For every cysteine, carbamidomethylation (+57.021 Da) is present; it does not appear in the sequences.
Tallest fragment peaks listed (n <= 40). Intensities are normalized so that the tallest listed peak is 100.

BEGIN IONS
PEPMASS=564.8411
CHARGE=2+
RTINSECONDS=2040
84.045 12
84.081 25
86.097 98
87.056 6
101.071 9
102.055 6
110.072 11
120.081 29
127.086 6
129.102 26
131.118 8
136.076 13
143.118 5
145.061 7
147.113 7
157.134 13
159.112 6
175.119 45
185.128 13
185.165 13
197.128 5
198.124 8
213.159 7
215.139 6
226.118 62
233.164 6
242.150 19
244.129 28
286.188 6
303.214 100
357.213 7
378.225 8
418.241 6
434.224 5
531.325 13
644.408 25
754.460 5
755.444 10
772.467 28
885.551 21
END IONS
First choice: GSVLQILDKR
Confidence: confident
Modifications: none
Elemental formula: C49H89N15O15
Monoisotopic mass: 1127.6663 Da
Intensity explained: 76%
Cleavages seen: 8 of 9
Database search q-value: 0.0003
Observed mass: 1127.668 Da
Matched peaks:
84.045: immonium Q-NH3
84.081: immonium K-NH3
86.097: immonium L/I
101.071: immonium Q
145.061: b2
175.119: y1
185.165: internal-VL-CO
213.159: internal-VL
226.118: b3-H2O
242.150: internal-LQ
244.129: b3
286.188: y2-NH3
303.214: y2
357.213: b4
378.225: y6-NH3++
418.241: y3
531.325: y4
644.408: y5
754.460: y6-H2O
755.444: y6-NH3
772.467: y6
885.551: y7

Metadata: Proteolysis: trypsin. The spectra were recorded with HCD fragmentation.